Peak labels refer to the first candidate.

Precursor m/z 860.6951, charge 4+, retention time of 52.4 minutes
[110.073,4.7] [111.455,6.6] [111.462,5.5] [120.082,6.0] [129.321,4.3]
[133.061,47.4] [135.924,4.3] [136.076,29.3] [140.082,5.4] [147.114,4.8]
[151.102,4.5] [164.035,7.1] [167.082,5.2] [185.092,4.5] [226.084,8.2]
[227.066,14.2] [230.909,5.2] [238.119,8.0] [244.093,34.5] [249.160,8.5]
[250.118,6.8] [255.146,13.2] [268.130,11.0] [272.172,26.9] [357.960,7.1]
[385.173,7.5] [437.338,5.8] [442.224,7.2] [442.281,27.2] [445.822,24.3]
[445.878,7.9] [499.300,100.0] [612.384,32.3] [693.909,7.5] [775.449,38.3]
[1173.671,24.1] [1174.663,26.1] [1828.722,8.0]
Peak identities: 110.073 Imm-H, 136.076 Imm-Y, 167.082 internal PS-H2O, 185.092 internal PS, 226.084 b2-H2O+, 227.066 b2-NH3+, 244.093 b2+, 255.146 y2-NH3+, 272.172 y2+, 385.173 internal PGTE, 442.281 y4+, 499.300 y5+, 612.384 y6+, 775.449 y7+, 1173.671 y11+
Proposed peptide: DQPGTEPLDLHNNGHTVQLSLPSTLYLGGLPR
Estimated probability: 60%

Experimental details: The sample was obtained from Homo sapiens. The peptide ions were fragmented by HCD.